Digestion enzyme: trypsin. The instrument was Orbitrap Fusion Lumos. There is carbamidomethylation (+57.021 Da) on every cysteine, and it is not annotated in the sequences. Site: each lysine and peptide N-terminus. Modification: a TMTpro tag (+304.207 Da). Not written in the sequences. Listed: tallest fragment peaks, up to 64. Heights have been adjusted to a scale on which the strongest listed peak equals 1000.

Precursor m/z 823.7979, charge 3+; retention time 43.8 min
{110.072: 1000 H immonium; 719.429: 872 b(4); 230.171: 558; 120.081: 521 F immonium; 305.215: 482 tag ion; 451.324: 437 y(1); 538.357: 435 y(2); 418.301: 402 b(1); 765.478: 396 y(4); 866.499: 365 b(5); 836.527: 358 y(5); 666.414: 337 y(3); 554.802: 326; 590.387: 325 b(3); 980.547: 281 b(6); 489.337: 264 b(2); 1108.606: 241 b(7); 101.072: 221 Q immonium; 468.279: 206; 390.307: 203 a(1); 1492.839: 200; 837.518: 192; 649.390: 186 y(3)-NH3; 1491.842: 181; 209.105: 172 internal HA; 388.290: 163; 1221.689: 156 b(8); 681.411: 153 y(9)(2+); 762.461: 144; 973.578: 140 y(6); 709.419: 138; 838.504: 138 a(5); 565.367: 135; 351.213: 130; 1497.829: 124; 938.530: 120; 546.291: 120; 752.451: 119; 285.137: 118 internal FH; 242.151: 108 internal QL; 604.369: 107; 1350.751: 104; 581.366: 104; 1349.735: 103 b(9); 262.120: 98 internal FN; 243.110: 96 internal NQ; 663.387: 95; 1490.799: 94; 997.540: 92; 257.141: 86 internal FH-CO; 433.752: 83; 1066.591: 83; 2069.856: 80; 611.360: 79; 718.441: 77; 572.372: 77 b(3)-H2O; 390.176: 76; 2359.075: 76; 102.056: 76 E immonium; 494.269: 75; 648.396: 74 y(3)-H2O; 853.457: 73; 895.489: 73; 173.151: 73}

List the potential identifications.
IATEFNQLQFHAVQSK (confidence 99%)

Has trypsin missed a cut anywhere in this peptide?
Zero.

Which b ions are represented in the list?
b1, b2, b3, b4, b5, b6, b7, b8 and b9.

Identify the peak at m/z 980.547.
m/z 980.547 = b(6); the first 6 residues (IATEFN), charge 1+.

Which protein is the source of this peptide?
Conserved oligomeric Golgi complex subunit 2 (Cog2, Q921L5), residues 173 to 188.